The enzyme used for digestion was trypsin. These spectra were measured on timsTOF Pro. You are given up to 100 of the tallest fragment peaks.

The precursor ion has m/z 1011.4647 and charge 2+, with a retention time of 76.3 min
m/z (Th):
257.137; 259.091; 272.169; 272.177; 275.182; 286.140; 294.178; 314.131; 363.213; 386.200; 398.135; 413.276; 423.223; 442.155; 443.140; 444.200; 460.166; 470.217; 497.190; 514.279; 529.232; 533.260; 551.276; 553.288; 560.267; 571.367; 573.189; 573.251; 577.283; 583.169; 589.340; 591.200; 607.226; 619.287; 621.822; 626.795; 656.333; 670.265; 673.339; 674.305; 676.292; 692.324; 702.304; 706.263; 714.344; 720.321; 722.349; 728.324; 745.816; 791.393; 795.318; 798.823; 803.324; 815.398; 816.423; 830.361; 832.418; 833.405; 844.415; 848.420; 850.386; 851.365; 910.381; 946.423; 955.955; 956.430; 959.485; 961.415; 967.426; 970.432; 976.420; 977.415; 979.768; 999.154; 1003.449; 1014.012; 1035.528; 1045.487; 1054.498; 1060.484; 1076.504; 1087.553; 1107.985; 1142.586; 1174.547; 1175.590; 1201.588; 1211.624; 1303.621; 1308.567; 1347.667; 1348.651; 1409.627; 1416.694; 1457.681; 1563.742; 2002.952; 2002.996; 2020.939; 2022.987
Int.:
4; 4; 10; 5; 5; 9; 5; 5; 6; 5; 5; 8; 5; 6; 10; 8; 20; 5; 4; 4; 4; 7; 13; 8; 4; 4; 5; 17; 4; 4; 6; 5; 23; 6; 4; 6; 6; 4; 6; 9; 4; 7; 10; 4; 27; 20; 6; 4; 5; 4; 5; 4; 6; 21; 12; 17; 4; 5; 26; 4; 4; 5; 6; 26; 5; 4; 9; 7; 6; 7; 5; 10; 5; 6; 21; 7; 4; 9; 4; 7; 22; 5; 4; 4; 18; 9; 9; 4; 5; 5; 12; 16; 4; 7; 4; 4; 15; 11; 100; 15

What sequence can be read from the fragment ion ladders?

In neutral form, the 2+ precursor at m/z 1011.4647 has a mass of 2020.915 Da.

y ions: C-terminus first, starting mass water plus a proton (19.018):
y2 294.178: +275.160 = tentatively F + K, order unknown
y3 423.223: +129.045 = E
y4 551.276: +128.053 = Q
y5 714.344: +163.068 = Y
y6 815.398: +101.054 = T
y7 946.423: +131.025 = M
y8 1045.487: +99.064 = V
y9 1174.547: +129.060 = E
What is left from the last y ion to MH+: 847.38 = an unread stretch

b series read N-terminus first; origin at a proton (1.007):
b? 460.166: +459.159 = an unread stretch
b? 607.226: +147.060 = F
b? 720.321: +113.095 = L/I
b? 977.415: +257.094 = tentatively C(+57.02) + P, or E + Q, order unknown
b? 1308.567: +331.152 = an unread stretch

Across the two ladders, b 720.321 to the complement of y 1174.547: 128.06 = Q

The steps fix {459.159}FLQEVMTYQE{275.160}, where a mass stands for residues that they leave open. Mass does not tell L from I, so L stands for either.

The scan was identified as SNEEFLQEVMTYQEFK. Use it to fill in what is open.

SNEE weighs 459.160, for the gap of 459.159.
FK weighs 275.163, for the gap of 275.160.
Peptide mass: 2020.909 Da (calculated).

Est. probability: 99%
Identified fragments: y5 714.344 | y7 946.423 | b5 607.226 | b9 1076.504 | y6 815.398 | b4 460.166 | b6 720.321 | y9 1174.547 | b7-H2O 830.361 | y4 551.276 | b6-H2O 702.304 | b4-NH3 443.140 | b8 977.415 | y8 1045.487 | a6 692.324 | b4-H2O 442.155 | y3 423.223 | y2 294.178 | b11 1308.567